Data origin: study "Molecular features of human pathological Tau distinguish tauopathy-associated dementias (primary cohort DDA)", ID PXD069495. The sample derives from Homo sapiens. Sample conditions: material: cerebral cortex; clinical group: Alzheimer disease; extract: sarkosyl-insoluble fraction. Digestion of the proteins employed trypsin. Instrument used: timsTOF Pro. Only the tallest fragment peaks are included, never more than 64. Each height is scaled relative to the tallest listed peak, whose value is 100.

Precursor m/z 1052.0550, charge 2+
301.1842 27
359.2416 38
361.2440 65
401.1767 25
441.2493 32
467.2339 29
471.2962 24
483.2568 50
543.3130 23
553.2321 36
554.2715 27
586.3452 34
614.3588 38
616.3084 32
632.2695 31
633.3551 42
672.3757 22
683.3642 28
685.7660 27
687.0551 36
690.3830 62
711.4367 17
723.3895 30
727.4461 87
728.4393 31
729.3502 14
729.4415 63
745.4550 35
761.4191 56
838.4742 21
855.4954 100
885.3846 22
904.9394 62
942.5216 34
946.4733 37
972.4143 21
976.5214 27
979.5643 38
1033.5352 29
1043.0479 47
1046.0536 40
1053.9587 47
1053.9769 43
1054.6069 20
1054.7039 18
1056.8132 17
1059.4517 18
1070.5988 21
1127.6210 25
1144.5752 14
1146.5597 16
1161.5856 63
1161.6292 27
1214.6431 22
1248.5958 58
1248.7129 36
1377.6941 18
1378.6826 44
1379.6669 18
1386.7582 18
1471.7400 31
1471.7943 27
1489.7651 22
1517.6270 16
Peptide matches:
#1 KTAAELLQSQGSQAGGSQTLK | 99%
Mods: none
Error: -0.6 ppm
Matched intensity: 48%
Taxon: Homo sapiens
Explained peaks:
y3 +TLK 361.2440
y6 +GSQ 633.3551
y7 +G 690.3830
y8 +A 761.4191
y10 +SQ 976.5214
y11 +G 1033.5352
y12 +Q 1161.5856
y13 +S 1248.5958
y15 +LQ 1489.7651
b3 +KTA 301.1842
b6 +AEL 614.3588
b7 +L 727.4461
b8 +Q 855.4954
b9 +S 942.5216
b10 +Q 1070.5988
b11 +G 1127.6210
b12 +S 1214.6431
y4-H2O 471.2962
y7-H2O 672.3757
y12-NH3 1144.5752
y13-NH3²⁺ 616.3084
y15-H2O 1471.7400
b5-H2O 483.2568
b8-NH3 838.4742
p-H2O²⁺ 1043.0479
int. QSQG 401.1767